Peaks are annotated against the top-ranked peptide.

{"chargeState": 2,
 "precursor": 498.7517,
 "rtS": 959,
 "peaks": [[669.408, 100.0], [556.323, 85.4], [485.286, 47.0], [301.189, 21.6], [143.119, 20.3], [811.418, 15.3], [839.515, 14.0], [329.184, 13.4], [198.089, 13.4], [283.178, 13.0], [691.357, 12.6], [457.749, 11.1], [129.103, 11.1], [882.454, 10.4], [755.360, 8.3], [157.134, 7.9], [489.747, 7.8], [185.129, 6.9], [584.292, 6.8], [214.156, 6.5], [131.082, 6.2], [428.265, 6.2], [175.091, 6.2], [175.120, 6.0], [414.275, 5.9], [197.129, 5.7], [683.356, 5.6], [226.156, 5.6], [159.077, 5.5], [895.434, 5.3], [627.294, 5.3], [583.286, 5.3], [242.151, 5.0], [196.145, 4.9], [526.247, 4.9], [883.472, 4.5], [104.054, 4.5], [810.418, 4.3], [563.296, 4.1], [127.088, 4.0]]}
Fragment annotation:
| m/z | ion |
|---|---|
| 175.120 | y1 |
| 526.247 | y4 |
| 627.294 | y5 |
| 755.360 | y7 |
| 242.151 | b2 |
| 563.296 | y5-CH4SO |
| 691.357 | y7-CH4SO |
| 214.156 | a2 |
| 489.747 | precursor-H2O++ |
| 104.054 | Imm-M |
First choice: QLGATFGM(+15.99)R - highly likely, 90%
Modifications: oxidation on M8; Chemical formula: C42H69N13O13S; Calculated monoisotopic mass: 995.4859 Da; Error: +3.0 ppm; Matched intensity: 12%; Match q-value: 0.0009; Protein: DUF3859 domain-containing protein (C3Y92_19570, A0A4P6HPT6); Position in protein: 62-70; Observed mass: 995.489 Da
Likely interfering peptide: GTGIIAGGPVR/2 at m/z 499.30, with b2 159.077, b4 329.184, y4 428.265, y5 485.286, y6 556.323, y7 669.408, y9 839.515

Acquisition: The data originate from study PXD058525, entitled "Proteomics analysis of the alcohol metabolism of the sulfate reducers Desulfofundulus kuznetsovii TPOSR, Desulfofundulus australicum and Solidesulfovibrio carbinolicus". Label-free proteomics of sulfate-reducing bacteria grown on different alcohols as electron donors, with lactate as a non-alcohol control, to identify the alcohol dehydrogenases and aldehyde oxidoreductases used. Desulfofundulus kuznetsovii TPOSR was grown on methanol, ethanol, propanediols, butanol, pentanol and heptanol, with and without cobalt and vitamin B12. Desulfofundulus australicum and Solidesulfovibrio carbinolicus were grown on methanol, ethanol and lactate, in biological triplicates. Recorded for this sample: material: cells; genotype: wild type; treatment: electron donor: ethanol; dose: 20 mM; medium: sulfate basal medium with cobalt and vitamin B12; time: mid-exponential phase. The proteins underwent trypsin digestion. How were the spectra acquired? On Orbitrap Exploris 480, using HCD.